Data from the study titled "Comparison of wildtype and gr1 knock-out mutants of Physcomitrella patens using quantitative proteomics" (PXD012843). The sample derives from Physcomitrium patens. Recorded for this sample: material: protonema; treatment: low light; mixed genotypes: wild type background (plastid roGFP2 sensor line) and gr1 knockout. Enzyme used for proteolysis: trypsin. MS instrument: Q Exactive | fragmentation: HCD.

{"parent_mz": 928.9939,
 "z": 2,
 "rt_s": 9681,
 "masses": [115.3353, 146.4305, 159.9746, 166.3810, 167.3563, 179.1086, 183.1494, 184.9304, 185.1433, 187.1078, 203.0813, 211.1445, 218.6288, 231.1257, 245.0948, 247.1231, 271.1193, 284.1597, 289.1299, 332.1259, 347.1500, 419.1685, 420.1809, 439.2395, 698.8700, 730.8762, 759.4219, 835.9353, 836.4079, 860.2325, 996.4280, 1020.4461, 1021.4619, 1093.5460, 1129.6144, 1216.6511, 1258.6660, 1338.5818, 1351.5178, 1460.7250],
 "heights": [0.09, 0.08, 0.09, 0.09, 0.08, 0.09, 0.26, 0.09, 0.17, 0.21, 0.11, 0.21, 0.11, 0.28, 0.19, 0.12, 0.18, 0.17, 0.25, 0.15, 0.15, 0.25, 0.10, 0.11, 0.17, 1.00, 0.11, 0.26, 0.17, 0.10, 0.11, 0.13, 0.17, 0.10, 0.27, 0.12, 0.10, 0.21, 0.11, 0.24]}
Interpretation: SVPLPM[+15.9949]SPLESLASSAVR - 0.90
Chemical formula: C80H137N21O27S
Calculated mass: 1855.9713 Da
Explained intensity: 37%
Backbone bonds with an ion: 5 of 17
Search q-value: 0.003
Measured neutral mass: 1855.973 Da
Fragment ions:
| m/z | ion |
|---|---|
| 187.1078 | b2 |
| 284.1597 | b3 |
| 332.1259 | PM[+15.9949]S internal |
| 698.8700 | y14-CH4SO++ |
| 730.8762 | y14++ |
| 835.9353 | y16++ |
| 1129.6144 | y11 |
| 1216.6511 | y12 |
| 1460.7250 | y14 |